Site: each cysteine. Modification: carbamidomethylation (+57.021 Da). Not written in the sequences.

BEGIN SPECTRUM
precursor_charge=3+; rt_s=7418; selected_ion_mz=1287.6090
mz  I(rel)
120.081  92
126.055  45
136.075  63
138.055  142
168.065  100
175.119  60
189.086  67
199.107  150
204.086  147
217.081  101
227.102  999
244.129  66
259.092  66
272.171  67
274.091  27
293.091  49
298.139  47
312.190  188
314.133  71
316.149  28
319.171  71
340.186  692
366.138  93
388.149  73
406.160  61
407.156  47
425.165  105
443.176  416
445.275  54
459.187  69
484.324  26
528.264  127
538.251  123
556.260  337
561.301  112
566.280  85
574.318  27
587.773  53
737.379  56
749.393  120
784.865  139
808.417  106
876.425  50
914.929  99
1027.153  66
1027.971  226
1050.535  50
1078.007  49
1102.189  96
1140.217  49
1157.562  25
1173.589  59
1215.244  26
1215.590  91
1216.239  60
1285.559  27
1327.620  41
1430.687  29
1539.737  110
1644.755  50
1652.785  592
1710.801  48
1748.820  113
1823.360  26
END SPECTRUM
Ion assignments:
y1 +R 175.119
y9^2 587.773
y13^2 784.865
y15^2 +PY 914.929
y17^2 +PE 1027.971
y26^2 1539.737
y28^2 +PE 1652.785
y31^3 +PEI 1215.244
b2 +SE 217.081
b3 +P 314.133
b4 +E 443.176
b5 +I 556.260
b4-18 425.165
b5-18 538.251
a2 189.086
a5 528.264
internal-PAE 298.139
internal-PEI 340.186
internal-PEIPE 566.280
immonium Y 136.075
Suggested sequence: SEPEIPEPSLQEQLEVPEPYPPAEPRPLESCCR with an M+1 precursor
Certainty: 0.90
Modified residues: only the fixed ones
Share of listed intensity explained: 47%
Bonds covered: 10 of 32
From protein: Tastin (TROAP, Q12815)

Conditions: The sample was obtained from Homo sapiens. Recorded for this sample: method: strong cation exchange fractionation; extract: strong cation exchange peptide fraction; fraction: SCX fraction 3. The protease used was trypsin. Fragmentation = HCD.